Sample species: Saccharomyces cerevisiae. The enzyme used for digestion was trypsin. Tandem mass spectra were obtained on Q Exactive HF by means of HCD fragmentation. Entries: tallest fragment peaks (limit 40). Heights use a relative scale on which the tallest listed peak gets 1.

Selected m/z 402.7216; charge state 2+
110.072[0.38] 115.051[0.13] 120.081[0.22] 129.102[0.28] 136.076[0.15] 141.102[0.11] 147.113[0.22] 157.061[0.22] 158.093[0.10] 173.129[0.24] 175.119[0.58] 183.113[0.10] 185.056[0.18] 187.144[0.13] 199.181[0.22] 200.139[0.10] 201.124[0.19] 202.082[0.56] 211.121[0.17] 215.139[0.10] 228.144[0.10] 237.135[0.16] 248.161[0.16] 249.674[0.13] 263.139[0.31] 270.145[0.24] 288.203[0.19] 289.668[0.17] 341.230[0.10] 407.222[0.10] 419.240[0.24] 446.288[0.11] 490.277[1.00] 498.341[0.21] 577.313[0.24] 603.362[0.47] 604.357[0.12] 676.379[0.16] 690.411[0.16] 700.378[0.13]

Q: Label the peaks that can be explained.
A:
| m/z | ion |
|---|---|
| 490.28 | y4 |
| 202.08 | b2 |
| 603.36 | y5 |
| 419.24 | y3 |
| 120.08 | immonium F |
| 185.06 | b2-17 |

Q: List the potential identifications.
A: NSLAPRF
Estimated probability: 85%

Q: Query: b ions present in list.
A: b2.

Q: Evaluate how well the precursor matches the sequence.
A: The deviation from the calculated m/z of 402.7218 is -0.4 ppm.

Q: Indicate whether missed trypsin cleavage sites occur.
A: No cut occurred after R6, so the count is 1.